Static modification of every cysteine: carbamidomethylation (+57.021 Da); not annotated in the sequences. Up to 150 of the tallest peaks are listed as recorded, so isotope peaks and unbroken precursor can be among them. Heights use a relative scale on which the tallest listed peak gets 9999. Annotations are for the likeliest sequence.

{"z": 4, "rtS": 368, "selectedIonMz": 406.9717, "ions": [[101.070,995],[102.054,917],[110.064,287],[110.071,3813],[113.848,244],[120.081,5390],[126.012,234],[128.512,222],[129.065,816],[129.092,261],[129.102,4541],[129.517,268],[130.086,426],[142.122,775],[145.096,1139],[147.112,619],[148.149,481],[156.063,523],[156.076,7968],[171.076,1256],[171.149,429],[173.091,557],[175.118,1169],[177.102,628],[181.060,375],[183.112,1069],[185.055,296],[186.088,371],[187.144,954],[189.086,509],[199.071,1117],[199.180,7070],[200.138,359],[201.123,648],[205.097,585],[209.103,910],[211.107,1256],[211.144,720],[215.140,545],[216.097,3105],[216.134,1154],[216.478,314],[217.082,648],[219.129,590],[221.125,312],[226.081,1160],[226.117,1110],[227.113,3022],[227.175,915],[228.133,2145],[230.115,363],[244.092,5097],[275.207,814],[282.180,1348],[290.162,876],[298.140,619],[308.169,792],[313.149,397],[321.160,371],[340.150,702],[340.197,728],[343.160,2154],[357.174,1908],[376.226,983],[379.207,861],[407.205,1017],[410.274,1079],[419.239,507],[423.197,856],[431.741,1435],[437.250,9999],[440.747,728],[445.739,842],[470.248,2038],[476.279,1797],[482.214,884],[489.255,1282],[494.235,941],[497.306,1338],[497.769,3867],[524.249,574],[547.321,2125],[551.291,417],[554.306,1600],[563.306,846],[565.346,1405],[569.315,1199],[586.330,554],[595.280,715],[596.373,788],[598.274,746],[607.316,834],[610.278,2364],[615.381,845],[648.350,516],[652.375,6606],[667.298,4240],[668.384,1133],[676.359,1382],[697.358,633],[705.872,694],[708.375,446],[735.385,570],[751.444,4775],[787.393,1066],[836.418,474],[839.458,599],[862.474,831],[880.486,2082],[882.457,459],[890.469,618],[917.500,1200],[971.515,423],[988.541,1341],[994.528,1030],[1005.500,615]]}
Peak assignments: y1 at 147.112; y2 at 275.207; y8 at 917.500; b2 at 228.133; b3 at 357.174; b4 at 494.235; b5 at 595.280; b5(2+) at 298.140; b6 at 708.375; b7 at 836.418; y1-H2O at 129.102; y1-NH3 at 130.086; b2-NH3 at 211.107; b3-NH3 at 340.150; b9-NH3(2+) at 524.249; a2 at 200.138; immonium Q at 101.070; immonium E at 102.054; immonium H at 110.071
Peptide: NIEHTLQVEASQKK
Assignment confidence: 90%
Mods: none
Bonds covered: 8 of 13
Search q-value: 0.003
Residues the ladder does not order: N1-I2, V8-Q12

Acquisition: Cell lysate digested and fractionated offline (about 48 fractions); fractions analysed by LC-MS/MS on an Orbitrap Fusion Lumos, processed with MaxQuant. The proteins underwent trypsin digestion. The instrument in this experiment was Orbitrap Fusion Lumos.